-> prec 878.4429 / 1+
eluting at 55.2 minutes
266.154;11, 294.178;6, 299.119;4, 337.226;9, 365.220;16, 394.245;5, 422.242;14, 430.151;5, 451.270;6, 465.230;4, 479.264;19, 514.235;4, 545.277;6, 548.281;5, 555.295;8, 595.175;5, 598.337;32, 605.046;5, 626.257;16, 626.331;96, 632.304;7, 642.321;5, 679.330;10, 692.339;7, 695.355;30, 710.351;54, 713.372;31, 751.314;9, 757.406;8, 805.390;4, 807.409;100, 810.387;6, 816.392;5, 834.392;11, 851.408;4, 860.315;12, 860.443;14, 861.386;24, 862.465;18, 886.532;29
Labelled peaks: y(5) 514.235; y(7) 710.351; y(8) 807.409; b(3) 266.154; b(4) 365.220; b(5) 422.242; b(6) 479.264; b(7) 626.331; b(8) 713.372; y(7)-H2O 692.339; b(8)-H2O 695.355; a(4) 337.226; a(5) 394.245; a(6) 451.270; a(7) 598.337; p-H2O 860.443; PPV internal 294.178; PVGGFS internal 545.277; PPVGGF internal 555.295
Rank 1: APPVGGFSF [0.99]
Chemical formula: C43H59N9O11
Calculated monoisotopic mass: 877.4334 Da
Error: +2.5 ppm
Matched intensity: 71%
Protein: Proteasome subunit beta type-7 (PSMB7, Q99436)
Organism: Homo sapiens
Order not shown by the fragments: none

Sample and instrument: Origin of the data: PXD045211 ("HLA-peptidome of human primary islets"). Sample: Homo sapiens. Sample conditions: material: pancreatic islets; clinical group: non-diabetic donor; treatment: none (untreated); extract: HLA class I-bound peptides (W6/32 immunoprecipitation). Sample preparation did not include digestion with a protease. The mass spectrometer used for acquisition was timsTOF SCP.